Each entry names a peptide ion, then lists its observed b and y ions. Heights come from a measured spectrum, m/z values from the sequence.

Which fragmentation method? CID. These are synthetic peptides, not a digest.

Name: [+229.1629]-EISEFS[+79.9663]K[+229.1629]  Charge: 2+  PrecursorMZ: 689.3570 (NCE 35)
359.2128 40 b1
376.2757 100 y1
410.1962 1 y4^2
453.7122 1 y5^2
472.2969 38 b2
510.2542 1 y6^2
543.2741 25 y2
559.3289 30 b3
819.3851 3 y4
835.4399 27 b5
906.4171 24 y5
1002.4382 8 b6
1019.5012 13 y6

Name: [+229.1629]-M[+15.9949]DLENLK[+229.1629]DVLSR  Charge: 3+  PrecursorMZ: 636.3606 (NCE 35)
474.3035 60 y4
492.2325 20 b2
587.3613 20 y8^2
708.4246 80 y10^2
717.3892 100 b8^2
766.9233 20 b9^2

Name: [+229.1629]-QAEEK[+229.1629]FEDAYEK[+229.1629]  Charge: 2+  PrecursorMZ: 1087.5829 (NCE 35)
358.2288 4 b1
376.2757 12 y1
429.2659 2 b2
505.3183 6 y2
558.3085 8 b3
660.8636 2 b7^2
668.3817 7 y3
687.3511 9 b4
718.3771 15 b8^2
739.4188 89 y4
744.4109 12 y8^2
753.8957 3 b9^2
808.9323 12 y9^2
835.4273 3 b10^2
854.4457 15 y5
873.4536 3 y10^2
899.9486 8 b11^2
908.9721 9 y11^2
983.4883 6 y6
1044.6090 12 b5
1130.5568 12 y7
1191.6774 7 b6
1320.7200 15 b7
1435.7469 100 b8
1487.8146 10 y8
1506.7841 9 b9
1616.8572 8 y9
1669.8474 9 b10
1745.8998 4 y10
1798.8900 17 b11
1816.9369 12 y11

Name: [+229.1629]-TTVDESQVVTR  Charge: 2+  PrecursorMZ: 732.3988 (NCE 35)
276.1666 2 y2
331.2179 11 b1
375.2350 3 y3
432.2656 15 b2
474.3035 4 y4
531.3340 16 b3
602.3621 7 y5
646.3609 100 b4
689.3940 33 y6
775.4035 28 b5
818.4366 95 y7
862.4355 5 b6
933.4636 23 y8
990.4941 21 b7
1032.5320 15 y9
1089.5625 21 b8
1133.5797 27 y10
1188.6310 13 b9
1289.6786 8 b10

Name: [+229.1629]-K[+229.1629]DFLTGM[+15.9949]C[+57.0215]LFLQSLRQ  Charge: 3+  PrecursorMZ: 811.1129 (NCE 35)
351.7312 100 b2^2
425.2654 40 b3^2
481.8074 40 b4^2
503.2936 40 y4
532.3312 40 b5^2
560.8420 40 b6^2
631.3522 60 y5
634.3597 20 b7^2
702.4550 20 b2
714.3750 60 b8^2
744.4363 80 y6
770.9171 60 b9^2
844.4512 60 b10^2
891.5047 80 y7
900.9933 40 b11^2
962.6075 20 b4
965.0226 20 b12^2
1004.5887 40 y8
1008.5386 20 b13^2
1164.6194 20 y9

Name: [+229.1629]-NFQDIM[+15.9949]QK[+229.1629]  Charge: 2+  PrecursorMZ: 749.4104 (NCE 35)
376.2757 20 y1
734.3671 100 b4
764.4538 40 y4
847.4511 20 b5

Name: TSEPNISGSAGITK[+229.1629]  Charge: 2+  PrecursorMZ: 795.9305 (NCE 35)
376.2757 11 y1
477.3234 24 y2
590.4075 4 y3
637.3693 100 y11^2
642.3093 11 b6
647.4290 22 y4
701.8906 12 y12^2
718.4661 13 y5
729.3414 6 b7
745.4066 1 y13^2
786.3629 1 b8
805.4981 5 y6
862.5195 18 y7
873.3948 4 b9
944.4319 6 b10
949.5516 36 y8
1001.4534 1 b11
1062.6356 4 y9
1114.5375 7 b12
1215.5852 4 b13
1273.7313 3 y11

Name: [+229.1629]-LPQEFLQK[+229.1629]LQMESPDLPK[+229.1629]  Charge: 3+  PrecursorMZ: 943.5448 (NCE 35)
343.2543 10 b1
376.2757 16 y1
473.3285 32 y2
568.3656 6 b3
586.4125 39 y3
697.4082 6 b4
701.4395 4 y4
721.9422 10 b8^2
778.4843 13 b9^2
798.4922 26 y5
842.5135 22 b10^2
844.4766 7 b5
872.5076 6 y11^2
885.5243 18 y6
908.0338 9 b11^2
957.5607 4 b6
972.5551 26 b12^2
993.0789 3 y13^2
1014.5669 8 y7
1016.0711 26 b13^2
1066.6132 5 y14^2
1085.6193 5 b7
1122.1110 90 b15^2
1131.1344 2 y15^2
1145.6074 11 y8
1178.6530 21 b16^2
1195.1637 1 y16^2
1227.1793 2 b17^2
1243.6901 100 y17^2
1273.6660 5 y9
1386.7500 4 y10
1442.8772 1 b8
1555.9612 1 b9

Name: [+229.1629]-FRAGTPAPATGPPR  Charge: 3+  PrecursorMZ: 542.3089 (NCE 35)
175.1190 2 y1
267.1735 2 b2^2
331.2028 1 b4^2
348.1954 13 y7^2
369.2245 5 y3
377.2386 1 b1
381.7266 5 b5^2
426.2459 8 y4
430.2530 5 b6^2
432.2403 2 y9^2
465.7716 28 b7^2
482.7642 2 y10^2
514.2980 7 b8^2
527.2936 100 y5
533.3397 2 b2
549.8165 7 b9^2
598.3307 11 y6
600.3403 9 b10^2
628.8511 39 b11^2
677.3774 5 b12^2
695.3835 38 y7
725.9039 6 b13^2
762.4460 2 b5
766.4206 4 y8
863.4734 10 y9
930.5359 8 b7

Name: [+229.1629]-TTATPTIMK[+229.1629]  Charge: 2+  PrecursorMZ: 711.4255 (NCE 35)
331.2179 12 b1
376.2757 25 y1
432.2656 14 b2
460.2778 1 y6^2
503.3027 29 b3
507.3162 24 y2
546.3203 2 y8^2
604.3503 62 b4
620.4003 9 y3
701.4031 3 b5
721.4479 5 y4
802.4508 9 b6
818.5007 100 y5
915.5349 13 b7
919.5484 28 y6
990.5855 17 y7
1046.5753 13 b8
1091.6332 21 y8

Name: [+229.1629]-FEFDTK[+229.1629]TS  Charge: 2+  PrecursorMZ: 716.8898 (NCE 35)
377.2386 12 b1
506.2812 27 b2
564.3555 7 y3
613.8447 25 b6^2
653.3496 8 b3
664.3685 43 b7^2
665.4031 100 y4
768.3766 94 b4
780.4301 12 y5
869.4243 4 b5
927.4985 27 y6
1056.5410 18 y7

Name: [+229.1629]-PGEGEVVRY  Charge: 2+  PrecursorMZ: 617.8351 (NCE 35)
338.1823 3 y2
384.2444 2 b2
437.2507 3 y3
513.2870 24 b3
527.2982 30 b8^2
536.3191 100 y4
570.3085 3 b4
699.3511 21 b5
722.3832 16 y6
798.4195 19 b6
851.4258 2 y7
897.4879 14 b7
908.4472 3 y8